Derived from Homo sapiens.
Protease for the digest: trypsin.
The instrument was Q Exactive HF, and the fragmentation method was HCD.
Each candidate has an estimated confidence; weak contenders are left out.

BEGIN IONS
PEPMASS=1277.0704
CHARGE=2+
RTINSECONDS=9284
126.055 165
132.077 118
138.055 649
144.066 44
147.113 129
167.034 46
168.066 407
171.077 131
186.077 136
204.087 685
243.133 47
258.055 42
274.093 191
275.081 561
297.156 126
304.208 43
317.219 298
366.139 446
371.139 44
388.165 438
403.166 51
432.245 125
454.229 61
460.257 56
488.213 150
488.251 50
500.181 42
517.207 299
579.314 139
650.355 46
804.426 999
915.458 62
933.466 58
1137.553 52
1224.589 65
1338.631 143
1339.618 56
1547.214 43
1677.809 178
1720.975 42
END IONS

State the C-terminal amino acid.
It is lysine (K).

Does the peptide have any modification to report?
Yes. Present: carbamidomethylation on C2.

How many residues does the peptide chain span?
It contains 24 residues.

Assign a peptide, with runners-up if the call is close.
NC(cam)IEMGGNPLENSGFEPGAFDGLK [0.99]

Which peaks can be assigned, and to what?
147.113 y1; 243.133 int(IE); 258.055 b2-NH3; 275.081 b2; 317.219 y3; 371.139 b3-NH3; 388.165 b3; 403.166 int(C(cam)IE); 432.245 y4; 454.229 int(NPLE); 488.213 int(PGAFD); 500.181 b4-NH3; 517.207 b4; 579.314 y5; 650.355 y6; 804.426 y8; 915.458 y9-H2O; 933.466 y9; 1137.553 y11; 1224.589 y12; 1338.631 y13; 1677.809 y16

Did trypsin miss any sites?
No missed sites.

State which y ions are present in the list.
y1, y3, y4, y5, y6, y8, y9, y11, y12, y13 and y16.

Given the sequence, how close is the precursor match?
m/z calculated: 1277.0729. Resulting error: -1.9 ppm.

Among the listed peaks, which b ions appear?
b2, b3 and b4.